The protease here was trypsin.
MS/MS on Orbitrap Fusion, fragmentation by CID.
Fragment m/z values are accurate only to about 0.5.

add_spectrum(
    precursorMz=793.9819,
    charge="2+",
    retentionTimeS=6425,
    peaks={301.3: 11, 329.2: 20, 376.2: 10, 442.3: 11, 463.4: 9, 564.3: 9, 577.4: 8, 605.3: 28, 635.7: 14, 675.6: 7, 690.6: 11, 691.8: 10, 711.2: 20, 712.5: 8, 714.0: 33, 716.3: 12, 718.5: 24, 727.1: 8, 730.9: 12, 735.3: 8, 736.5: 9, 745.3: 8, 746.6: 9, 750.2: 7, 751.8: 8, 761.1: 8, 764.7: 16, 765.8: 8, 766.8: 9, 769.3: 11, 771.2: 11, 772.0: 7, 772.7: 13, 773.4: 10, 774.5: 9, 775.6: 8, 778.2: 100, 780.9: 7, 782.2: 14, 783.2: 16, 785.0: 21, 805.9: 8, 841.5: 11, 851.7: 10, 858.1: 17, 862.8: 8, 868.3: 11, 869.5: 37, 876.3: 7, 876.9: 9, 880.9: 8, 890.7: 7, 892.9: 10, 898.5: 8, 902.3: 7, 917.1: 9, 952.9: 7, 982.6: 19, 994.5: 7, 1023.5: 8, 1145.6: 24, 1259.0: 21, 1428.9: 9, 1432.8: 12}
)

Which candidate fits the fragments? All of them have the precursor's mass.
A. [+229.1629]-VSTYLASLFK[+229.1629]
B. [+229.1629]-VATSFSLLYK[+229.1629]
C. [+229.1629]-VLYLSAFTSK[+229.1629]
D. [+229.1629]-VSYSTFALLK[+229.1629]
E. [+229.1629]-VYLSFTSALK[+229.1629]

The peptide is [+229.1629]-VLYLSAFTSK[+229.1629] (C). Ion matches (b and y): 3 for A, 5 for B, 16 for C, 3 for D and 5 for E.

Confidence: very strong
Fragment ions: {"y6": 869.5, "b3": 605.3, "b4": 718.5, "y8": 1145.6, "prec-H2O++": 785.0, "b1": 329.2, "y7": 982.6, "a1": 301.3, "b2": 442.3, "y1": 376.2, "y3": 564.3, "y2": 463.4, "b7": 1023.5, "a3": 577.4}